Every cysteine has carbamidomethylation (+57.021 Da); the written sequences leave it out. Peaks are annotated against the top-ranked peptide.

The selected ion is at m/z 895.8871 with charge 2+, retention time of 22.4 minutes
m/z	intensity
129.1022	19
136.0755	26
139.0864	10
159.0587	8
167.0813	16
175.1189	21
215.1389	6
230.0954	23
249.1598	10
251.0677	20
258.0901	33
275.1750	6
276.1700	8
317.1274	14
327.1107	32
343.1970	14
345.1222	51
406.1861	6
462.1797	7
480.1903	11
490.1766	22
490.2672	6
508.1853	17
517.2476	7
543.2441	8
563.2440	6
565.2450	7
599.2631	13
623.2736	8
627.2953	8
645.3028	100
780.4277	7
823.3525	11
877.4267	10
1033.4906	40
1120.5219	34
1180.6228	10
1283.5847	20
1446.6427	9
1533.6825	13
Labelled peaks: y4 at 623.2736 | y6 +AE at 823.3525 | y8 +PI at 1033.4906 | y8^2 at 517.2476 | y9 +S at 1120.5219 | y10 +Y at 1283.5847 | y11 +Y at 1446.6427 | y12 +S at 1533.6825 | b2 +(+26)-CA at 258.0901 | b3 +S at 345.1222 | b4 +Y at 508.1853 | y1-H2O at 129.1022 | b3-H2O at 327.1107 | b4-H2O at 490.1766 | a1 at 159.0587 | a2 at 230.0954 | a3 at 317.1274 | a4 at 480.1903 | imm Y at 136.0755
Peptide: (+26)-CASYYSPIAECCRK 0.90
Calculated monoisotopic mass: 1789.7586 Da
Backbone bonds with an ion: 7 of 13
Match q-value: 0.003

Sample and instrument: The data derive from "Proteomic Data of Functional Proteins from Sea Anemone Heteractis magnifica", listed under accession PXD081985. Experimental condition: organism: Heteractis magnifica; material: tentacle tissue. Peptides were generated by digestion with trypsin. These are HCD spectra acquired on Q Exactive.